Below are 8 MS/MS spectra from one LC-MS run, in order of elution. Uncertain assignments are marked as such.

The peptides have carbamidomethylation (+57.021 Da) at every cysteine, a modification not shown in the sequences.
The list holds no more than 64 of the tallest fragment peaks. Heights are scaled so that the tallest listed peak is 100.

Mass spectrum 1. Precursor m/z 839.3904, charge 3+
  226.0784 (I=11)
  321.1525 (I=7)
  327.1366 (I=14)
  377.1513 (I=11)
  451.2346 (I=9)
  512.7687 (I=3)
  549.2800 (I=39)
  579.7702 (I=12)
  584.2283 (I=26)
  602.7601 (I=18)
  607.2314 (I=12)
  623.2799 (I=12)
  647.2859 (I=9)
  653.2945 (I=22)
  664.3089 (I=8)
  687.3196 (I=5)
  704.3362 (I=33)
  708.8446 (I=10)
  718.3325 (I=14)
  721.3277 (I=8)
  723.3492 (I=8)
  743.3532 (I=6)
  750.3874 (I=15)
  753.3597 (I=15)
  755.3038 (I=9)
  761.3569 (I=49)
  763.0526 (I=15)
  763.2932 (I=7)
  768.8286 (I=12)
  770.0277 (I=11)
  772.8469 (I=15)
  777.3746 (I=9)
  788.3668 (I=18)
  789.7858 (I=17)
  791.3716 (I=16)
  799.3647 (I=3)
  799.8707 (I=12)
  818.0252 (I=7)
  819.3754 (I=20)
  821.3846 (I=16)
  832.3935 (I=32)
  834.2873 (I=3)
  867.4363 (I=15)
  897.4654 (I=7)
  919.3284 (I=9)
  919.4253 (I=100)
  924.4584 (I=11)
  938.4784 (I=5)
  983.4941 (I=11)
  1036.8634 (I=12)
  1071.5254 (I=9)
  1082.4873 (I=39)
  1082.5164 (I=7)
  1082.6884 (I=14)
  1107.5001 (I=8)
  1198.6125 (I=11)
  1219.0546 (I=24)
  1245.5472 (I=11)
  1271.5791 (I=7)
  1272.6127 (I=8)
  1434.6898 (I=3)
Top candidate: AEHLNALFSSSNYYSAPDNPYR, 0.90
Elemental formula: C112H158N30O37
Species: Flavobacterium johnsoniae
Residues whose order the peaks leave open: A1-L4, N5-S9, S10-N12, N19-R22
Peak assignments:
| m/z | ion |
|---|---|
| 321.15 | y2-NH3 |
| 451.23 | b4 |
| 549.28 | y4 |
| 623.28 | y10^2 |
| 647.29 | y5-NH3 |
| 664.31 | y5 |
| 743.35 | y6-H2O |
| 761.36 | y6 |
| 799.36 | b14^2 |
| 832.39 | y7 |
| 919.43 | y8 |
| 983.49 | b9 |
| 1082.49 | y9 |
| 1245.55 | y10 |
| 1271.58 | b12 |

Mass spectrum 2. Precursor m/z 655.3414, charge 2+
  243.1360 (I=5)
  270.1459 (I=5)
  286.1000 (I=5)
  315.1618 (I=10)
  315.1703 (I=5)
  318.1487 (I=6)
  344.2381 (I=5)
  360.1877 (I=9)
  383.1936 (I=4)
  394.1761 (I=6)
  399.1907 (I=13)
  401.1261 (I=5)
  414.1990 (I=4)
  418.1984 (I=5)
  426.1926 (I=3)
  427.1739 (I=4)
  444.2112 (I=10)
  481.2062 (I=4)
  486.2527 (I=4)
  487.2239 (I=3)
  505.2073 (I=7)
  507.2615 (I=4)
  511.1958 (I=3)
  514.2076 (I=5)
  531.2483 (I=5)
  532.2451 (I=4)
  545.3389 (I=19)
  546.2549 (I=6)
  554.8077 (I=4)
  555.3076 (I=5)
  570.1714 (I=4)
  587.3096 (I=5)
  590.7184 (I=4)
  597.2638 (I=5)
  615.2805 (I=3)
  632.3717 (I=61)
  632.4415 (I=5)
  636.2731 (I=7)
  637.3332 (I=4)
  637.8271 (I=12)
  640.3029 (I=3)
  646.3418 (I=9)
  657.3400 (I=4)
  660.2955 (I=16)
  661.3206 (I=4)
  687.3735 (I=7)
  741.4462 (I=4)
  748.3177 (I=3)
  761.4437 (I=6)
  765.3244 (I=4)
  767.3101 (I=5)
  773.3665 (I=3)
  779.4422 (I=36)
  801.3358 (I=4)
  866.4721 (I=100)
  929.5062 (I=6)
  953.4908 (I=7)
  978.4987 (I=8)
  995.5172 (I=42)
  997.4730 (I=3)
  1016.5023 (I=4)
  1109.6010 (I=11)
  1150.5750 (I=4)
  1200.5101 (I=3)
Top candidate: SNLESFSALVSR, 0.99
Elemental formula: C56H92N16O20
Species: Flavobacterium johnsoniae
Residues whose order the peaks leave open: S1-N2, A8-R12
Peak assignments:
| m/z | ion |
|---|---|
| 243.14 | internal LE |
| 315.17 | b3 |
| 426.19 | b4-H2O |
| 427.17 | b4-NH3 |
| 444.21 | b4 |
| 514.21 | b5-NH3 |
| 531.25 | b5 |
| 545.34 | y5 |
| 554.81 | y10^2 |
| 555.31 | y10^2 13C |
| 632.37 | y6 |
| 646.34 | precursor-H2O^2 |
| 660.30 | b6-H2O |
| 748.32 | b7-NH3 |
| 761.44 | y7-H2O |
| 779.44 | y7 |
| 866.47 | y8 |
| 978.50 | y9-NH3 |
| 995.52 | y9 |

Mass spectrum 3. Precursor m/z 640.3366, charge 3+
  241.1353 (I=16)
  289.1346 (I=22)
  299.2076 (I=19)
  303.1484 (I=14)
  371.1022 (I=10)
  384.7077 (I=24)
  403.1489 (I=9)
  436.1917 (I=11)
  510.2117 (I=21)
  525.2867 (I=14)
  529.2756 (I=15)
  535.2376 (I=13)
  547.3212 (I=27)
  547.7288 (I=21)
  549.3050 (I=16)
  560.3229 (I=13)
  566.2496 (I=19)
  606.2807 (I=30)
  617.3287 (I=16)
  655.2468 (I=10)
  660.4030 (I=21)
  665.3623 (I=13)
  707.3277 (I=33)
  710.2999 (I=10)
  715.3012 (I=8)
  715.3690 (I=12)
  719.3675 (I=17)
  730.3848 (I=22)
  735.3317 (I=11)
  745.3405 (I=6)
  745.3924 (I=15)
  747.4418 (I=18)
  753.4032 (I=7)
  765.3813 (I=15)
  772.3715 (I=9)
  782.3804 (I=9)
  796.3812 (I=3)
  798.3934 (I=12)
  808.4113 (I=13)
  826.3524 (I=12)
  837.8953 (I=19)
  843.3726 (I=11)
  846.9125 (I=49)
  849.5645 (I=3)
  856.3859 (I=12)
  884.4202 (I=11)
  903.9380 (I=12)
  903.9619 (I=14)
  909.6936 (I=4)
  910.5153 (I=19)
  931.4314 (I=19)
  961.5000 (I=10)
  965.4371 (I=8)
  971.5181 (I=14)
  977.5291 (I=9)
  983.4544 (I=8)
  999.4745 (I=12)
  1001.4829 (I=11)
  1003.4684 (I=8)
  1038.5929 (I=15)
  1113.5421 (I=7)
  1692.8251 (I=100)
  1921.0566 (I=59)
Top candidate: IIYDFNDKYSITASIR, 0.90
Elemental formula: C88H135N21O27
Species: Flavobacterium johnsoniae
Residues whose order the peaks leave open: D4-D7, K8-Y9, T12-R16
Peak assignments:
| m/z | ion |
|---|---|
| 547.32 | y5 |
| 660.40 | y6 |
| 747.44 | y7 |
| 765.38 | y13^2 |
| 837.90 | y14-H2O^2 |
| 846.91 | y14^2 |
| 1038.59 | y9 |
| 1692.83 | y14 |

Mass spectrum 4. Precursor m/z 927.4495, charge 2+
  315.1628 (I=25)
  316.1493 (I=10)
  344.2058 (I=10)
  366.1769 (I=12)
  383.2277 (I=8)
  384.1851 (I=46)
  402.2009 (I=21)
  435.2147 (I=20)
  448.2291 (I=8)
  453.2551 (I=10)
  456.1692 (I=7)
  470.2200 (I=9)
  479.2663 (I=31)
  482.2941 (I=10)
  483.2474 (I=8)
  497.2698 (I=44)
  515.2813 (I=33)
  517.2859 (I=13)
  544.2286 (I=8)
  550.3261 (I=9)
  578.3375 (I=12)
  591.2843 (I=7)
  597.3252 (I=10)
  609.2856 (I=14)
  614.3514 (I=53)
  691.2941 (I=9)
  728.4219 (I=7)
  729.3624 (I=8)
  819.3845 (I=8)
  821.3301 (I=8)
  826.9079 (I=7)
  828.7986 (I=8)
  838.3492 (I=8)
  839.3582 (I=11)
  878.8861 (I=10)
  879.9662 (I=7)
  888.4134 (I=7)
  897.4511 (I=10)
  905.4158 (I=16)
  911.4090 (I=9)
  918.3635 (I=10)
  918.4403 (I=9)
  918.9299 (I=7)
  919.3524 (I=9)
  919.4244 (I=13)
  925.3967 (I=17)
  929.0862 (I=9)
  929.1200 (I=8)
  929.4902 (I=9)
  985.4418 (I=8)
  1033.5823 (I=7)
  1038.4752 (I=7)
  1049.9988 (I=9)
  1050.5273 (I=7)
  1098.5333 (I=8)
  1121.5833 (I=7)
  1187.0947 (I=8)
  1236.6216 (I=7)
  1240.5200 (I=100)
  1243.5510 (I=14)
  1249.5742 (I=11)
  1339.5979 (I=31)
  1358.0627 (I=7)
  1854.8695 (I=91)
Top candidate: KGESIFTGADDAEWLSK, 0.60; else NSLSLVNSISFEDANDK with an M+1 precursor, 0.10; else NSLSLVNSISFEDGNEK with an M+1 precursor, 0.05
The fragments do not clearly separate these candidates.
Peak assignments under the best match:
| m/z | ion |
|---|---|
| 315.16 | b3 |
| 384.19 | b4-H2O |
| 402.20 | b4 |
| 497.27 | b5-H2O |
| 515.28 | b5 |
| 918.44 | precursor-H2O^2 |
| 918.93 | precursor-NH3^2 |
| 919.42 | precursor-NH3^2 13C |
| 1339.60 | y12 |

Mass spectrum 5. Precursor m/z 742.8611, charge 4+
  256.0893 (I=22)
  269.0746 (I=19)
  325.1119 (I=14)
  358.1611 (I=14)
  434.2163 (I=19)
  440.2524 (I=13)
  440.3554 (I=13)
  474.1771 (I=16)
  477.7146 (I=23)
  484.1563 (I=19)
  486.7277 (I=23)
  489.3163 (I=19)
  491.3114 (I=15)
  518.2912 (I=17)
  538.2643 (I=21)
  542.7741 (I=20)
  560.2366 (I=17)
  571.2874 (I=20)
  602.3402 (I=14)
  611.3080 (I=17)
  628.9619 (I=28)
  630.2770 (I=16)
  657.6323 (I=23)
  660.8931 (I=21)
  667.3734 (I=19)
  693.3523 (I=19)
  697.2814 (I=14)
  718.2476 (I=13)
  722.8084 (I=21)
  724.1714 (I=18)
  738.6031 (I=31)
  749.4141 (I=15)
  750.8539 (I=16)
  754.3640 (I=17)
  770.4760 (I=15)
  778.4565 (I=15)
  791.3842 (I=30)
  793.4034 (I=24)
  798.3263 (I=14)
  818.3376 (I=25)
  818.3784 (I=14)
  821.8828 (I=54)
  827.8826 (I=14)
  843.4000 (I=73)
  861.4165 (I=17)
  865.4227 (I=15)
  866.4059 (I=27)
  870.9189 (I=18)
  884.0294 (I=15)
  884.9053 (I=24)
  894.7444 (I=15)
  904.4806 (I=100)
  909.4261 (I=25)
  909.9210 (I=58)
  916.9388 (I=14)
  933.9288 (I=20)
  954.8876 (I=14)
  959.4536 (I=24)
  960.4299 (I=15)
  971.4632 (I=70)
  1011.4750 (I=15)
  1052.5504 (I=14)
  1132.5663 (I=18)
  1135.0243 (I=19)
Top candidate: DSAIKFELFTSSSEENVIQGSQEGHTK, 0.90
Elemental formula: C127H198N34O48
Species: Flavobacterium johnsoniae
Residues whose order the peaks leave open: D1-I4, K5-E7, T10-S12, S13-V17, G20-Q22, E23-K27
Peak assignments:
| m/z | ion |
|---|---|
| 256.09 | b3-H2O |
| 477.71 | y9-NH3^2 |
| 542.77 | y10^2 |
| 571.29 | y5 |
| 611.31 | b11-H2O^2 |
| 738.60 | precursor-NH3^4 |
| 791.38 | b7 |
| 821.88 | y15^2 |
| 827.88 | b15-NH3^2 |
| 843.40 | y8 |
| 861.42 | y23^3 |
| 884.91 | b16-NH3^2 |
| 904.48 | b8 |
| 933.93 | b17-H2O^2 |
| 959.45 | y18^2 |
| 971.46 | y9 |

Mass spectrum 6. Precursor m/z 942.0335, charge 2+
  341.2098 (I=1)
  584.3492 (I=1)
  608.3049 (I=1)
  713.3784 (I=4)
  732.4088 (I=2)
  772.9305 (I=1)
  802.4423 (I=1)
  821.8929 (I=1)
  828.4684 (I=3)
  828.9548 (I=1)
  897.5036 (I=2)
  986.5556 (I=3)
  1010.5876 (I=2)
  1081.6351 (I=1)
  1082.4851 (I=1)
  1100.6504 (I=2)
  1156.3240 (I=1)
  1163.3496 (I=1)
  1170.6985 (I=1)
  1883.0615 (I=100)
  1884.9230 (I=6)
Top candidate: VQIKDEAIIAAVELSQR, 0.90
Elemental formula: C82H143N23O27
Species: Flavobacterium johnsoniae
Residues whose order the peaks leave open: V1-Q2, I3-D5, A7-I8, A11-R17
Peak assignments:
| m/z | ion |
|---|---|
| 584.35 | b5 |
| 713.38 | b6 |
| 802.44 | y7 |
| 828.47 | y15^2 |
| 897.50 | b8 |
| 986.56 | y9 |
| 1010.59 | b9 |
| 1081.64 | b10 |
| 1170.70 | y11 |
| 1883.06 | precursor |

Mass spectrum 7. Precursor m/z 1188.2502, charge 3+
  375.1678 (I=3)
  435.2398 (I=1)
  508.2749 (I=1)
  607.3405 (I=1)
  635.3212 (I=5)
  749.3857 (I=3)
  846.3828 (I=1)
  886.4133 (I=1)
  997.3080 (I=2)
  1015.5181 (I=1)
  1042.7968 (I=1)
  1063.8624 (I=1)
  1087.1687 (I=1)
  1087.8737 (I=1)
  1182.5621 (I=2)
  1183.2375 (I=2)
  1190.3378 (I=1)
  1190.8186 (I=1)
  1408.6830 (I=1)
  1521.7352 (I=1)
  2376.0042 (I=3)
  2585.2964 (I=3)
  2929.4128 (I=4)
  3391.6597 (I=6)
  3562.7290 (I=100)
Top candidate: ATMAFINNDPQIYDATSIVTSLDKSESEQVFK, 0.60
Peak assignments:
| m/z | ion |
|---|---|
| 375.17 | b4 |
| 635.32 | b6 |
| 749.39 | y13^2 |
| 846.38 | b8-NH3 |
| 1182.56 | precursor-NH3^3 |
| 1521.74 | b28^2 |
| 2585.30 | y23 |
| 3562.73 | precursor |

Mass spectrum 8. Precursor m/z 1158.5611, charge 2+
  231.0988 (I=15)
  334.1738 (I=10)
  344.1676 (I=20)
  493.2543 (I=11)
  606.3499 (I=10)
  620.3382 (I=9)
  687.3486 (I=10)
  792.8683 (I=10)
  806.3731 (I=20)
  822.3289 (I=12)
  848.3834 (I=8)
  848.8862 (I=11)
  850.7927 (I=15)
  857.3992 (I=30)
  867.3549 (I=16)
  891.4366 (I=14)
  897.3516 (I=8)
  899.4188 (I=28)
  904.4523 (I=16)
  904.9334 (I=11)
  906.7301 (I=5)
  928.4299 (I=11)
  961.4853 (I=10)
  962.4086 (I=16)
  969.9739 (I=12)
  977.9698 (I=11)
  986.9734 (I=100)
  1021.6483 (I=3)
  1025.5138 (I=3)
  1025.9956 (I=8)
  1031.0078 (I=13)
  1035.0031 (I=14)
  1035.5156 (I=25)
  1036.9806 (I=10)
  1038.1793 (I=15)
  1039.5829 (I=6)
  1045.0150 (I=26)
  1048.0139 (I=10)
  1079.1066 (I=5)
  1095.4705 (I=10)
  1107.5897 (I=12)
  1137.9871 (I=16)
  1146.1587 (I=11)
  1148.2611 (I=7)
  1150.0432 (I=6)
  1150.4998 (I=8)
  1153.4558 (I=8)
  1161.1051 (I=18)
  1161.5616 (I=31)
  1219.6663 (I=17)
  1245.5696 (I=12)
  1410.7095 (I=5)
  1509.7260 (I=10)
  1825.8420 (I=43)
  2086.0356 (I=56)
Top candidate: GYIMADSEPEKGSVFTIFLPD, 0.90
Elemental formula: C106H158N22O34S
Species: Flavobacterium johnsoniae
Residues whose order the peaks leave open: G1-I3, M4-E8, P9-F15, T16-I17, P20-D21
Peak assignments:
| m/z | ion |
|---|---|
| 231.10 | y2 |
| 334.17 | b3 |
| 806.37 | b15^2 |
| 848.38 | b16-NH3^2 |
| 848.89 | b16-NH3^2 13C |
| 867.35 | b8 |
| 904.93 | b17-NH3^2 |
| 977.97 | b18-H2O^2 |
| 986.97 | b18^2 |
| 1035.00 | b19-NH3^2 |
| 1150.04 | precursor-NH3^2 |
| 1825.84 | b17 |
| 2086.04 | b19 |

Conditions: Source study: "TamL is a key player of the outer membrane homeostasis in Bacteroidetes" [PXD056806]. Species: Flavobacterium johnsoniae. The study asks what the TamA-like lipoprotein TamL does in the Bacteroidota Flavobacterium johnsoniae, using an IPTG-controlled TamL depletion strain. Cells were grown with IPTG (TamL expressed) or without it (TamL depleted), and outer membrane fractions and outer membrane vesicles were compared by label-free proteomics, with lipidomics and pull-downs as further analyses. Outer membrane or OMV proteins digested by FASP with trypsin; nanoLC (C18 Aurora 25 cm, 60 min gradient) on timsTOF Pro with DDA-PASEF. Sample details: medium: CYE medium. The protein sample was treated with trypsin for digestion. The instrument used was timsTOF Pro.